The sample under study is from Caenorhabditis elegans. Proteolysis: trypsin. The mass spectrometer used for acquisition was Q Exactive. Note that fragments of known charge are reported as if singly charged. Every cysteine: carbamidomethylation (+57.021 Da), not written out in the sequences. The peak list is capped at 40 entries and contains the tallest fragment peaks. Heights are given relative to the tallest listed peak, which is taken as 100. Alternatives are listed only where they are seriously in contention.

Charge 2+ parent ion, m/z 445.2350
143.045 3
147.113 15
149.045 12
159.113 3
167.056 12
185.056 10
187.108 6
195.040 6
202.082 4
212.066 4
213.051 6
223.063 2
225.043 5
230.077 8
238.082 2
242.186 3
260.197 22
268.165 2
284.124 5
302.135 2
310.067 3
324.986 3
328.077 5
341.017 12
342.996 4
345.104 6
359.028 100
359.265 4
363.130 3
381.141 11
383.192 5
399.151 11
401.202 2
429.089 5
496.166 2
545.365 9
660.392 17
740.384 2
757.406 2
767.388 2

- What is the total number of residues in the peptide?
  8 residues.

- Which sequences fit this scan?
  DNDVSVLK (confidence 0.99)

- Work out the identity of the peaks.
  147.11 is y(1), 202.08 is a(2), 212.07 is b(2)-H2O, 213.05 is b(2)-NH3, 230.08 is b(2), 242.19 is y(2)-H2O, 260.20 is y(2), 284.12 is internal DVS-H2O, 302.14 is internal DVS, 328.08 is b(3)-NH3, 345.10 is b(3), 359.27 is y(3), 401.20 is internal DVSV, 545.37 is y(5), 660.39 is y(6), 757.41 is y(7)-NH3

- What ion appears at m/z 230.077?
  The ion at m/z 230.077 is b(2), corresponding to the first 2 residues (DN), charge 1+.

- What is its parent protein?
  Acetyl-CoA carboxylase (pod-2, H2L0M0), residues 794 to 801.

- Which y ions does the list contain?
  y1, y2, y3, y5 and y6.